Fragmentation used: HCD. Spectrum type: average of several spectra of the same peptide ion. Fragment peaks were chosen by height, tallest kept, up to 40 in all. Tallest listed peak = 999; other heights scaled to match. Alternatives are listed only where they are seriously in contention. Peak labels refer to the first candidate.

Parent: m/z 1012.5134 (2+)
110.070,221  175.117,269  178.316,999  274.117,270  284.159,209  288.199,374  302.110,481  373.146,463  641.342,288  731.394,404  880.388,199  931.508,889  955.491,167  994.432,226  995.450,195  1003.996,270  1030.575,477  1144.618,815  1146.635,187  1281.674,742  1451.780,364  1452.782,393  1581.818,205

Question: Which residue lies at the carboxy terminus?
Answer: That is arginine (R).

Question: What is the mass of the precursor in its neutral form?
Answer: With 1.00728 as the proton mass, (m/z − 1.00728) × 2 = 2023.012 Da.

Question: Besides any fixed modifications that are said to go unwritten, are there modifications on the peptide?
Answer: No, there is none to report.

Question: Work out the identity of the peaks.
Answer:
Imm-H 110.070
y1 175.117
a2 274.117
y2 288.199
b2 302.110
b3 373.146
y11^2 641.342
y6 731.394
b8 880.388
y8 931.508
b9 994.432
b9 13C 995.450
parent-NH3^2 1003.996
y9 1030.575
y10 1144.618
y11 1281.674
y13 1451.780
y13 13C 1452.782

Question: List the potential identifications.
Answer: DWAAEGLHNVSISQVELR 99%

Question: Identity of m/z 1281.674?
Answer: m/z 1281.674, ion y11, the last 11 residues (HNVSISQVELR), charge 1+.

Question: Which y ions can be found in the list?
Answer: y1, y2, y6, y8, y9, y10, y11 and y13.

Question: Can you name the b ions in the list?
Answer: b2, b3, b8 and b9.

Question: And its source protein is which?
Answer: Ribonucleoside-diphosphate reductase 1 subunit alpha (nrdA, P00452), residues 27 to 44.